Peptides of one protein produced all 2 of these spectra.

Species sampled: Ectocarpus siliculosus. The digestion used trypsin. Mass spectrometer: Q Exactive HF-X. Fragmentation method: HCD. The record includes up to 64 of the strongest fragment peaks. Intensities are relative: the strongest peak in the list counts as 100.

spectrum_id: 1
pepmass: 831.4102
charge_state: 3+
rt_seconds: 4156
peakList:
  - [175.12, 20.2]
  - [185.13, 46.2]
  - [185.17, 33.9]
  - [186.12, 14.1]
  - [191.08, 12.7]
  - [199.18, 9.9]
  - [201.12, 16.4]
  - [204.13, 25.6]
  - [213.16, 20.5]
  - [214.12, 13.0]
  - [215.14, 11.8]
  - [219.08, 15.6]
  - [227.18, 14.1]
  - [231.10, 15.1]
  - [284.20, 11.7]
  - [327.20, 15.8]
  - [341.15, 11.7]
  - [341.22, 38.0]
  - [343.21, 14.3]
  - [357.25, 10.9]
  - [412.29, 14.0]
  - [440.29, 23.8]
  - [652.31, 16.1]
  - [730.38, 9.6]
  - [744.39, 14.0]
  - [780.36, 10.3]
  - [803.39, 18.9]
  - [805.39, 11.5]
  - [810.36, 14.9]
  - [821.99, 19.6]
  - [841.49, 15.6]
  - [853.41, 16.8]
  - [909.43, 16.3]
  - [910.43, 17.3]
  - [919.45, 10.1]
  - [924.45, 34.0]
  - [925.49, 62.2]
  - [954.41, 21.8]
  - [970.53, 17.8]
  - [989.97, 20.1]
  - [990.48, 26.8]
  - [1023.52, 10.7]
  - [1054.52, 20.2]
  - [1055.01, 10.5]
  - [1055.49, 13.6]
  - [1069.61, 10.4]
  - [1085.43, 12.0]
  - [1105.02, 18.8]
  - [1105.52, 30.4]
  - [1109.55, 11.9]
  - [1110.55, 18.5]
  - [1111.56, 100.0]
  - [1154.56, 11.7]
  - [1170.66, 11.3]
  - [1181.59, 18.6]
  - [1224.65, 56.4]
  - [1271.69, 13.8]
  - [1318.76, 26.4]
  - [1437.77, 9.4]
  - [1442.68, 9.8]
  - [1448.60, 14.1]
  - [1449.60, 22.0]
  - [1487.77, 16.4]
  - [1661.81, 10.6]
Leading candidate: ALVTEMWC(pam)SETTVEGRPVLDGK
Match probability: 90%
Identified fragments: 204.13 -> y2, 841.49 -> y8, 970.53 -> y9, 1069.61 -> y10, 1170.66 -> y11, 1271.69 -> y12, 1487.77 -> y14, 744.39 -> y14(2+), 1661.81 -> y15, 924.45 -> y16(2+), 989.97 -> y17(2+), 1105.02 -> y19(2+), 1154.56 -> y20(2+), 185.13 -> b2, 284.20 -> b3, 186.12 -> y2-18, 990.48 -> y17(2+) M+1, 1105.52 -> y19(2+) M+1

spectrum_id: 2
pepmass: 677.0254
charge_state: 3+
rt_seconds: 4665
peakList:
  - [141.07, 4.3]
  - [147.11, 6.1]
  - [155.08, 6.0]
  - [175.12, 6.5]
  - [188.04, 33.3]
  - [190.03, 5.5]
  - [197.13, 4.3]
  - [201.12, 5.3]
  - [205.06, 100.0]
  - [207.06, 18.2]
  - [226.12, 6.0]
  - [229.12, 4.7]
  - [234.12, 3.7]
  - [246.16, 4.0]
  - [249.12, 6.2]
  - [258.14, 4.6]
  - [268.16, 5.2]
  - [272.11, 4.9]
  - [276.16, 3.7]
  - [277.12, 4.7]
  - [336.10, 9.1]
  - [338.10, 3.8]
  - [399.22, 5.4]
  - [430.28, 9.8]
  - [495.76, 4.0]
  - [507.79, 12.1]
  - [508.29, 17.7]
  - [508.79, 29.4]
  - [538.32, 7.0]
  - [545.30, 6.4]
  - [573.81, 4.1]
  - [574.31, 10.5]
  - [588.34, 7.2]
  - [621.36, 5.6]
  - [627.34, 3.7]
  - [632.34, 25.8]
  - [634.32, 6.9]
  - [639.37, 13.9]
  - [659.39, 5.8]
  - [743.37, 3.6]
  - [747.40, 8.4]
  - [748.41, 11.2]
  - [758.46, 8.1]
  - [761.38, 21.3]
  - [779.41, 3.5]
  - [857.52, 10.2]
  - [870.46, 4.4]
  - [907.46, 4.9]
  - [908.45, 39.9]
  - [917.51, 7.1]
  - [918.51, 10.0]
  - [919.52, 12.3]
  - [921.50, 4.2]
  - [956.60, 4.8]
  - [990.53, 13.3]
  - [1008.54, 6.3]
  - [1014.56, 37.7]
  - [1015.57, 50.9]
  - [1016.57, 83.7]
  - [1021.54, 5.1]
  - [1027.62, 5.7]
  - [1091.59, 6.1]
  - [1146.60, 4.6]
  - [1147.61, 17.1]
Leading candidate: VPVLETPQGSIFESN(deam)AIAR
Match probability: 99%
Identified fragments: 175.12 -> y1, 246.16 -> y2, 430.28 -> y4, 545.30 -> y5, 632.34 -> y6, 761.38 -> y7, 908.45 -> y8, 1021.54 -> y9, 197.13 -> b2, 538.32 -> b5, 639.37 -> b6, 921.50 -> b9, 1008.54 -> b10, 743.37 -> y7-18, 621.36 -> b6-18, 990.53 -> b10-18, 258.14 -> internal GSI

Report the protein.
Eukaryotic elongation factor-1 B gamma (EEF1Bgamma, D7G6C4).

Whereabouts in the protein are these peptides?
VPVLETPQGSIFESNAIAR (53-71), ALVTEMWCSETTVEGRPVLDGK (396-417).

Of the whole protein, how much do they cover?
41 of the 420 residues, or 10%.